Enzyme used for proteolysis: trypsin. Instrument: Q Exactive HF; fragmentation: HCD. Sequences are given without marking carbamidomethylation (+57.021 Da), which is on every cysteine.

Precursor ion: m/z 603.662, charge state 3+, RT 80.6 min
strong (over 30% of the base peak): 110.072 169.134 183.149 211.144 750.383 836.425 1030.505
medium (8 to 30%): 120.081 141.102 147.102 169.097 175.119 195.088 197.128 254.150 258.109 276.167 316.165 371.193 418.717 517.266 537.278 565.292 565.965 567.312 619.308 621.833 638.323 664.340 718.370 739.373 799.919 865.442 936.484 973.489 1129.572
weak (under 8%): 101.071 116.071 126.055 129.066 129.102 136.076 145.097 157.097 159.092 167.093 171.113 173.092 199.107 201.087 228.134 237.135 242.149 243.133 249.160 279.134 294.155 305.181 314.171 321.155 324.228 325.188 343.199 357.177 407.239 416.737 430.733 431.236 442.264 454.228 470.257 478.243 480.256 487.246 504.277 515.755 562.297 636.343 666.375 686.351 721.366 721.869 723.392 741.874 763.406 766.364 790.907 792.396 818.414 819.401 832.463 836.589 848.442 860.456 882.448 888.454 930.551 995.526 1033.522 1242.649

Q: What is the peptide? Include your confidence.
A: IPVGAELVGHPTTGAAYR
P(correct): 99%

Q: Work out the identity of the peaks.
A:
101.07	int. GA-CO
110.07	imm(H)
129.07	int. GA
129.10	int. VG-CO
136.08	imm(Y)
157.10	int. VG
167.09	int. GH-CO
169.13	int. PV-CO
171.11	int. PT-CO
173.09	int. AE-CO
175.12	y1
183.15	a2
195.09	int. GH
197.13	int. PV
199.11	int. PT
201.09	int. AE
211.14	b2
228.13	int. VGA
243.13	int. EL
254.15	int. PVG
258.11	int. GAE
294.16	int. VGH
314.17	int. AEL
321.16	y2-NH3
325.19	int. PVGA
357.18	int. VGAE
371.19	int. GAEL
407.24	int. LVGH
418.72	y8++
454.23	int. PVGAE
478.24	y9-H2O++
480.26	y4
487.25	y9++
515.76	y10++
537.28	y5
565.29	y11++
565.97	y17+++
567.31	b6
621.83	y12++
638.32	y6
686.35	y13++
721.37	y7-H2O
721.87	y14++
739.37	y7
741.87	y15-NH3++
750.38	y15++
790.91	y16-H2O++
799.92	y16++
818.41	y8-H2O
819.40	y8-NH3
836.43	y8
848.44	y17++
973.49	y9
1030.51	y10
1129.57	y11
1242.65	y12